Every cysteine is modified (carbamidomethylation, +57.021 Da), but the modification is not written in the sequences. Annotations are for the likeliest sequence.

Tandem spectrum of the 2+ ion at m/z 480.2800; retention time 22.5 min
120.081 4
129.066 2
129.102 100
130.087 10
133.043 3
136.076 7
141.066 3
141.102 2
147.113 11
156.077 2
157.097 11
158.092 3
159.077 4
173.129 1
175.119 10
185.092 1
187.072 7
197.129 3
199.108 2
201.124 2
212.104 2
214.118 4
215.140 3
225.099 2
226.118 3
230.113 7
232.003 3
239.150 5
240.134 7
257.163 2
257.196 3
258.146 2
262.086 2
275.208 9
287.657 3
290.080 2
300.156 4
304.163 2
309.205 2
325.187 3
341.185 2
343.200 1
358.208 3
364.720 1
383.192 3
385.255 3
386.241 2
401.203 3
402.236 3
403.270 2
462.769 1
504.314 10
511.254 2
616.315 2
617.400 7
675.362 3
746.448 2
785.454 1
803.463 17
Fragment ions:
* 147.11 = y1+
* 275.21 = y2+
* 403.27 = y3+
* 504.31 = y4+
* 617.40 = y5+
* 309.21 = y5++
* 746.45 = y6+
* 803.46 = y7+
* 402.24 = y7++
* 157.10 = b2+
* 214.12 = b3+
* 130.09 = y1-NH3+
* 257.20 = y2-H2O+
* 385.26 = y3-H2O+
* 386.24 = y3-NH3+
* 364.72 = y6-H2O++
* 785.45 = y7-H2O+
* 129.10 = a2+
* 159.08 = int. GE-CO
* 187.07 = int. GE
* 197.13 = int. IT-H2O
* 212.10 = int. TQ-H2O
* 215.14 = int. IT
* 230.11 = int. TQ
* 257.16 = int. QK
* 300.16 = int. GEI
* 325.19 = int. ITQ-H2O
* 343.20 = int. ITQ
* 358.21 = int. TQK
* 401.20 = int. GEIT
Suggested sequence: GVGEITQKK (0.99)
Molecular formula: C41H74N12O14; Monoisotopic mass: 958.5447 Da; Error: +0.7 ppm; Bond coverage: 7 of 8; Protein match: DNA 3'-5' helicase (TDE_2335, Q73K85); Protein positions: 412-420; Taxon: Treponema denticola; Observed mass: 958.545 Da; Order not fixed by the main ion series: G1-V2

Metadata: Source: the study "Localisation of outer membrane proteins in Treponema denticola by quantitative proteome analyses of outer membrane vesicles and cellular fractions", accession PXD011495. The sample material stems from Treponema denticola ATCC 35405. Recorded for this sample: strain: ATCC 35405. Digested with trypsin. Setup: Q Exactive, HCD.